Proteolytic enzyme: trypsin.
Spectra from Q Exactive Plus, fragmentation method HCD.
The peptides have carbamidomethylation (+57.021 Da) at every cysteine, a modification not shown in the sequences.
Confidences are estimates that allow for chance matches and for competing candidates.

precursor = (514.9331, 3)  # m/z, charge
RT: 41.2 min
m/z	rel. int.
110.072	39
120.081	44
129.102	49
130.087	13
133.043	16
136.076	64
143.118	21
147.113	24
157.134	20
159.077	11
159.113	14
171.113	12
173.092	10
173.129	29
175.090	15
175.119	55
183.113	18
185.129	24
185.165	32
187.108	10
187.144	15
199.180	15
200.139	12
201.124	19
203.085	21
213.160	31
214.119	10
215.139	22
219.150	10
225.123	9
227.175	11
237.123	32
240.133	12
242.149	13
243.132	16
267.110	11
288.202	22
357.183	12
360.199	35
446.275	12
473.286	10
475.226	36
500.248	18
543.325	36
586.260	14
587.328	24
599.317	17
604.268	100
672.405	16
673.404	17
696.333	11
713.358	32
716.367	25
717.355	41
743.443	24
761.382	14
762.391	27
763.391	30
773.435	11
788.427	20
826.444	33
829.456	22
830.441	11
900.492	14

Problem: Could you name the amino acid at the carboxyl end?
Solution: It is arginine (R).

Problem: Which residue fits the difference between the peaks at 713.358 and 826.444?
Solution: A residue mass of 113.084, that of leucine or isoleucine (L/I), matches the observed gap of 113.086.

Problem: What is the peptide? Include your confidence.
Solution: {"KQENVNLLEDANR": "99%"}

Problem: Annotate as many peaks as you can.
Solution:
mz,ion
120.081,b2-H2O++
175.119,y1
240.133,b2-NH3
357.183,b6++
360.199,y3
475.226,y4
500.248,b4
586.260,y5-H2O
599.317,b5
604.268,y5
696.333,b6-NH3
713.358,b6
717.355,y6
826.444,b7
830.441,y7

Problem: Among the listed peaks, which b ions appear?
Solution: b4, b5, b6 and b7.

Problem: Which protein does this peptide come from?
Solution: Qb-SNARE 4 (GL50803_005785, A8B2J8, Giardia intestinalis), residues 118 to 130.